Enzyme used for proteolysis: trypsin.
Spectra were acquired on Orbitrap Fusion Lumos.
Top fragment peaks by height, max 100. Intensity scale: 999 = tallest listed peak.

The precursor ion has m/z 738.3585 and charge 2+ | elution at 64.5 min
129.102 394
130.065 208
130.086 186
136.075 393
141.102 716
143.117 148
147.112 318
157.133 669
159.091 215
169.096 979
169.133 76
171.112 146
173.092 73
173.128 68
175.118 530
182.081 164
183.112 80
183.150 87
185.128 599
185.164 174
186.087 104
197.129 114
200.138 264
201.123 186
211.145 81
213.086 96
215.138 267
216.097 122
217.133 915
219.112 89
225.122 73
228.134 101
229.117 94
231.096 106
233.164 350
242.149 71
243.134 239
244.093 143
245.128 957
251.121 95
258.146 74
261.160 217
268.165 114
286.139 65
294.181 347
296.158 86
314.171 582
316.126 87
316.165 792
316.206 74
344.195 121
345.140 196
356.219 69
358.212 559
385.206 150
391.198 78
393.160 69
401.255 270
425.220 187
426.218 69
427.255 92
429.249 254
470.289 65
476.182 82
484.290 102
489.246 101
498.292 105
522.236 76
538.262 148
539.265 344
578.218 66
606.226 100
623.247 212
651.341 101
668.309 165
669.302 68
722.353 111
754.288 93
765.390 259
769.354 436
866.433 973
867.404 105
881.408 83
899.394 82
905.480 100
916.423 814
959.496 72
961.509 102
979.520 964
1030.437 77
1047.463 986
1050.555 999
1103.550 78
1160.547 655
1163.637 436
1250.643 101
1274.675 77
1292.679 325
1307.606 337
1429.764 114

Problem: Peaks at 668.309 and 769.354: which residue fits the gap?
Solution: The peaks are 101.045 apart, matching threonine (T) with residue mass 101.048.

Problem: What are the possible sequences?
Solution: APFLMFTENMFK
Conf.: high

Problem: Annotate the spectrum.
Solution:
ion	m/z
y1	147.112
y2	294.181
y3	425.220
y4	539.265
y5	668.309
y6	769.354
y7	916.423
y8	1047.463
y9	1160.547
y10	1307.606
b2	169.096
b3	316.165
b4	429.249
y1-H2O	129.102
y1-NH3	130.086
y4-NH3	522.236
y7-NH3	899.394
y8-NH3	1030.437
a2	141.102
a4	401.255
internal TEN	345.140
internal PFL	358.212
internal NMF	393.160
internal TENM	476.182

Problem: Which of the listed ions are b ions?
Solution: b2, b3 and b4.

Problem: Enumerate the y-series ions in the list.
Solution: y1, y2, y3, y4, y5, y6, y7, y8, y9 and y10.

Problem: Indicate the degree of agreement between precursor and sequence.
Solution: Compared with the calculated m/z (738.3567), the error amounts to +2.4 ppm.

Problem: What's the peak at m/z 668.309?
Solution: m/z 668.309 represents y5, namely the last 5 residues (ENMFK), charge 1+.